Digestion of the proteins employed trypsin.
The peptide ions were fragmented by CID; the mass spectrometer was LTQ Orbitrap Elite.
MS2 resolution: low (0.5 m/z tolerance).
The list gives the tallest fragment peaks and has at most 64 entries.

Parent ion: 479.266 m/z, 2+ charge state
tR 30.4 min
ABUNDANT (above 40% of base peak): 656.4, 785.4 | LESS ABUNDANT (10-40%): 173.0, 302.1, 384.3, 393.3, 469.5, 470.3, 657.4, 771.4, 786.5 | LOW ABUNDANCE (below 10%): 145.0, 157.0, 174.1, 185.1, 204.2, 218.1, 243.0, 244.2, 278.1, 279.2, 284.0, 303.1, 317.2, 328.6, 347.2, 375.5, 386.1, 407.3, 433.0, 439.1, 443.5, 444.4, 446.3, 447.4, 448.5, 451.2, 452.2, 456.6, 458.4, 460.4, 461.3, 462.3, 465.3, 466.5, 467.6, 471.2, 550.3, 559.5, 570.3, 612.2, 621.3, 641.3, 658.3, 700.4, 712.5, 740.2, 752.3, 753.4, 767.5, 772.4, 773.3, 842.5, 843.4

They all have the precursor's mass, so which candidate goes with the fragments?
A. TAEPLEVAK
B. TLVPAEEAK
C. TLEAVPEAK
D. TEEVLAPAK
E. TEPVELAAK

A fits best. b and y ions matched to peaks: 12 for A, 3 for B, 4 for C, 3 for D and 3 for E.

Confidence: firm, 99%
Explained peaks: 218.1 y2, 317.2 y3, 446.3 y4, 656.4 y6, 785.4 y7, 393.3 y7^2, 173.0 b2, 302.1 b3, 641.3 b6, 384.3 y7-H2O^2, 145.0 a2, 470.3 precursor-H2O^2, 657.4 y6+i, 786.5 y7+i